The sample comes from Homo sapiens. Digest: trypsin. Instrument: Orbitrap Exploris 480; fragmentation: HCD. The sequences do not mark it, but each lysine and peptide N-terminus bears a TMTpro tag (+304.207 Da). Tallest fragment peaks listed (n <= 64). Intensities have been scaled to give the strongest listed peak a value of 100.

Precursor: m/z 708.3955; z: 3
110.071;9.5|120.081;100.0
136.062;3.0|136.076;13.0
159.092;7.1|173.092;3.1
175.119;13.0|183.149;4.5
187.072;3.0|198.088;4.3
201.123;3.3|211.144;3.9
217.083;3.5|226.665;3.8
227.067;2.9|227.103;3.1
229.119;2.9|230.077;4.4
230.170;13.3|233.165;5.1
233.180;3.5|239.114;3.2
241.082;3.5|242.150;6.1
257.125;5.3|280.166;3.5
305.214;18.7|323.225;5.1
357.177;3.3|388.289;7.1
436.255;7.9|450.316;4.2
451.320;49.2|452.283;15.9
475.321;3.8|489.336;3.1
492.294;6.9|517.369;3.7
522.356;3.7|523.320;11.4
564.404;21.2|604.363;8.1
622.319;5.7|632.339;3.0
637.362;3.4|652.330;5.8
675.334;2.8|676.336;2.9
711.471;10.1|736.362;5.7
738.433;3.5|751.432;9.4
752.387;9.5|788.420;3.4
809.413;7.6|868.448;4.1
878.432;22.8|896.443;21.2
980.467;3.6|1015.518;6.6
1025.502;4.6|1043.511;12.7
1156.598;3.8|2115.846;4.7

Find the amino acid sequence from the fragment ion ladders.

The precursor ion at m/z 708.3955 carries charge 3+, so its neutral mass is 2122.165 Da.

Here is the y series, read from the C-terminus and starting from water plus a proton (19.018):
y1 451.320: +432.302 = K(+304.21)
y2 564.404: +113.084 = L/I
y3 711.471: +147.067 = F
Last y ion to MH+: 1411.70 = a gap, left open

Reading the b ions from the N-terminus, with a proton (1.007) as the start:
b1 452.283: +451.276 = F with the terminal +304.21
b2 523.320: +71.037 = A
b3 637.362: +114.042 = N
b4 752.387: +115.025 = D
b5 809.413: +57.026 = G
b6 896.443: +87.030 = S
b7 1043.511: +147.068 = F
b8 1156.598: +113.087 = L/I

Between the cleavages of b 1156.598 and y 711.471, by the precursor mass: 256.11 = a mass that would fit Q + Q

Putting the steps together: FANDGSFL{256.11}FLK. This is not a full sequence. L is written for L/I.

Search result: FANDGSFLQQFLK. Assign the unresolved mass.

QQ weighs 256.117, for the gap of 256.11.
The whole peptide comes to 2122.171 Da, against 2122.165 measured.

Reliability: firm
Matched peaks:
451.32 → y1
564.40 → y2
711.47 → y3
452.28 → b1
523.32 → b2
637.36 → b3
752.39 → b4
809.41 → b5
896.44 → b6
1043.51 → b7
1156.60 → b8
878.43 → b6-H2O
1025.50 → b7-H2O
868.45 → a6
1015.52 → a7
230.08 → int. ND
242.15 → int. LQ
257.13 → int. QQ
120.08 → Imm-F
305.21 → cleaved tag